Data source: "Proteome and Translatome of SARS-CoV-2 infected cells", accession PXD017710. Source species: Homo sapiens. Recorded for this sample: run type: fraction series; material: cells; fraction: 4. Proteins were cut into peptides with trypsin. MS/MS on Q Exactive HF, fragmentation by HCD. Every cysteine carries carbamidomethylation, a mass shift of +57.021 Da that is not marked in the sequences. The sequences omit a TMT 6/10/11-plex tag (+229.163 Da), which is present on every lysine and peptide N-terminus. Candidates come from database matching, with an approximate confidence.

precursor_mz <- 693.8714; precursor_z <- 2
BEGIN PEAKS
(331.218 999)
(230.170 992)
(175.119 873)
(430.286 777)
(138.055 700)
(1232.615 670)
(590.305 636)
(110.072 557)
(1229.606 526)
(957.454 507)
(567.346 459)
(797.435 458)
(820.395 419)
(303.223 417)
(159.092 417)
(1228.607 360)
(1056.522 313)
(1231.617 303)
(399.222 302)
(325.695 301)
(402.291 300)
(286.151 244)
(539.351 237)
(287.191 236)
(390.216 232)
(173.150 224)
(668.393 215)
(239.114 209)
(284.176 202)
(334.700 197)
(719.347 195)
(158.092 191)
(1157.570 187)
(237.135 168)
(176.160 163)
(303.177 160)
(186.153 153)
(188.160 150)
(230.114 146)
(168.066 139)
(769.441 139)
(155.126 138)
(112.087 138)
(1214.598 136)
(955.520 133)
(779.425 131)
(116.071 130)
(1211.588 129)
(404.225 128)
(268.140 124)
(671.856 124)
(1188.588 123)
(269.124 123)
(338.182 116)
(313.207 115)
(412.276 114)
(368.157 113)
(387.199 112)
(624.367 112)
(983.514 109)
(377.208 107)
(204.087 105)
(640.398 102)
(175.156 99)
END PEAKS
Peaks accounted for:
m/z 175.119: y1 +R
m/z 303.177: y2 +Q
m/z 404.225: y3 +T
m/z 590.305: y4 +W
m/z 719.347: y5 +E
m/z 820.395: y6 +T
m/z 957.454: y7 +H
m/z 1056.522: y8 +V
m/z 331.218: b1 +T
m/z 430.286: b2 +V
m/z 567.346: b3 +H
m/z 668.393: b4 +T
m/z 334.700: b4++
m/z 797.435: b5 +E
m/z 399.222: b5++
m/z 983.514: b6 +W
m/z 158.092: y1-NH3
m/z 286.151: y2-NH3
m/z 387.199: y3-NH3
m/z 412.276: b2-H2O
m/z 325.695: b4-H2O++
m/z 779.425: b5-H2O
m/z 390.216: b5-H2O++
m/z 303.223: a1
m/z 402.291: a2
m/z 539.351: a3
m/z 640.398: a4
m/z 769.441: a5
m/z 955.520: a6
m/z 230.114: int. TQ
m/z 237.135: int. VH
m/z 239.114: int. HT
m/z 338.182: int. VHT
m/z 368.157: int. HTE
m/z 110.072: H immonium
m/z 112.087: R-NH3 immonium
m/z 159.092: W immonium
m/z 230.170: whole tag
Potential peptides:
1) TVHTEWTQR 99%
Mods: only the fixed ones | Elemental formula: C58[13C]4H96N17[15N]O18 | Bonds covered: 8 of 8 | Residues the ladder does not order: none